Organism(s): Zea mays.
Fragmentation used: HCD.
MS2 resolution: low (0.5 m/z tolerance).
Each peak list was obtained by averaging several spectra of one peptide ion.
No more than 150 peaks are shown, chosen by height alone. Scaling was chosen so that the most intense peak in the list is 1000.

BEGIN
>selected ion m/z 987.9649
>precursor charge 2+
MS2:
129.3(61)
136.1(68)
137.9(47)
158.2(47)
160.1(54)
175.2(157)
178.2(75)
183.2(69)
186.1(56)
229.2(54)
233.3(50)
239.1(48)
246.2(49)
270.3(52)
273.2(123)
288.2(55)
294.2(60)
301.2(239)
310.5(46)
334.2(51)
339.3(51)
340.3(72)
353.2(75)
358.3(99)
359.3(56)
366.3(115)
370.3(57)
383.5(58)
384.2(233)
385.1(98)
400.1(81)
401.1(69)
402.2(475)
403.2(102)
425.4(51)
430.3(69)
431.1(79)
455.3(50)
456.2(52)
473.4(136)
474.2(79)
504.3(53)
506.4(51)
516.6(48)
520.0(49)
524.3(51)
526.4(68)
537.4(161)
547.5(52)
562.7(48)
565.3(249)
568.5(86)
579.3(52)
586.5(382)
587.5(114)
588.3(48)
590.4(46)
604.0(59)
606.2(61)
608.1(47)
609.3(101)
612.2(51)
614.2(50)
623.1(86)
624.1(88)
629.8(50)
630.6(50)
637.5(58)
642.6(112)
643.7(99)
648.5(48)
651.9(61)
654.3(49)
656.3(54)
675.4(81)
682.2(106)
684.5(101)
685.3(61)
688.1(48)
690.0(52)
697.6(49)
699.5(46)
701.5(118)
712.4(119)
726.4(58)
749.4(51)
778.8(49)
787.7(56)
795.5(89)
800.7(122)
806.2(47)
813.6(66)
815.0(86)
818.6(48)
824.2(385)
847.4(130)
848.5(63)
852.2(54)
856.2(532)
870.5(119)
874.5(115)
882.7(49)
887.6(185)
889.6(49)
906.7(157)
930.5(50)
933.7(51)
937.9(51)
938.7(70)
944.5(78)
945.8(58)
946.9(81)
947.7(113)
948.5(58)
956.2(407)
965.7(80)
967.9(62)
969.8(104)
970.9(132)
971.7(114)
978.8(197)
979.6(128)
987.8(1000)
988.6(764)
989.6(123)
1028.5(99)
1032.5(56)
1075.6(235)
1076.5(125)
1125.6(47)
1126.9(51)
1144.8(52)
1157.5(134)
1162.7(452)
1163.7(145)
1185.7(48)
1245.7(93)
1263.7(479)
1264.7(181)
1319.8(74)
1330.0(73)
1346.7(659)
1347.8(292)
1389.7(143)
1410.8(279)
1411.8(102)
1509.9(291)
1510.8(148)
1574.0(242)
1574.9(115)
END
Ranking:
* YTHYM(+15.99)TSSTSVDINLAR (prob. 0.99)
Chemical formula: C84H131N23O30S
Share of listed intensity explained: 36%
Bond coverage: 15 of 16
Stretches of unproven order: S8-T9
Ion assignments: y(1) (175.2), y(2) (246.2), y(3) (359.3), y(4) (473.4), y(5) (586.5), y(6) (701.5), y(7) (800.7), y(8) (887.6), y(10) (1075.6), y(11) (1162.7), y(12) (1263.7), y(13) (1410.8), y(14) (1574.0), y(14)²⁺ (787.7), y(15)²⁺ (856.2), y(16)²⁺ (906.7), b(3) (402.2), b(4) (565.3), b(5) (712.4), b(12) (1389.7), y(1)-NH3 (158.2), y(2)-NH3 (229.2), y(5)-H2O (568.5), y(8)-NH3 (870.5), y(11)-H2O (1144.8), b(3)-H2O (384.2), b(6)-H2O (795.5), b(10)-H2O (1157.5), a(4) (537.4), b(3) M+1 (403.2), y(5) M+1 (587.5), y(10) M+1 (1076.5), y(11) M+1 (1163.7), y(12) M+1 (1264.7), y(13) M+1 (1411.8), y(14) M+1 (1574.9)